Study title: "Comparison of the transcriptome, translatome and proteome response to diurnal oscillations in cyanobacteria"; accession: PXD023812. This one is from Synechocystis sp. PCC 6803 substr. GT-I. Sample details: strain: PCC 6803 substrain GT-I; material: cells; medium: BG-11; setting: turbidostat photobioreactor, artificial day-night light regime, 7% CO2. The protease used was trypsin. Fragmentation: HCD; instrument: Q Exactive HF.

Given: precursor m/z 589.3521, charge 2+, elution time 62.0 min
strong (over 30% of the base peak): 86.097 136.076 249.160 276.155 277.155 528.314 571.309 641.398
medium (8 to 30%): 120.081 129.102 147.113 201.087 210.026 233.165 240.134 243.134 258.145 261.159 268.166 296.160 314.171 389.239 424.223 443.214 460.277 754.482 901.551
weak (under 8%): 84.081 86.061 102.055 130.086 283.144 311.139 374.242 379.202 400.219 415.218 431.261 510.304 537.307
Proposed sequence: LYFLLPGLGGK
Certainty: 99%
Chemical formula: C59H92N12O13
Theoretical neutral mass: 1176.6907 Da
Precursor mass error: -0.9 ppm
Explained intensity: 62%
Cleavages seen: 8 of 10
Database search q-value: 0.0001
Protein match: Sll0071 protein (sll0071, Q55134)
Organism: Synechocystis sp.
Measured neutral mass: 1176.690 Da
Annotation: 147.113: y_1, 261.159: y_3, 374.242: y_4, 431.261: y_5, 528.314: y_6, 641.398: y_7, 754.482: y_8, 901.551: y_9, 277.155: b_2, 424.223: b_3, 537.307: b_4, 129.102: y_1-18, 130.086: y_1-17, 249.160: a_2, 268.166: int LPG, 283.144: int YF-28, 311.139: int YF, 84.081: Imm-K-17, 86.097: Imm-L/I, 120.081: Imm-F, 136.076: Imm-Y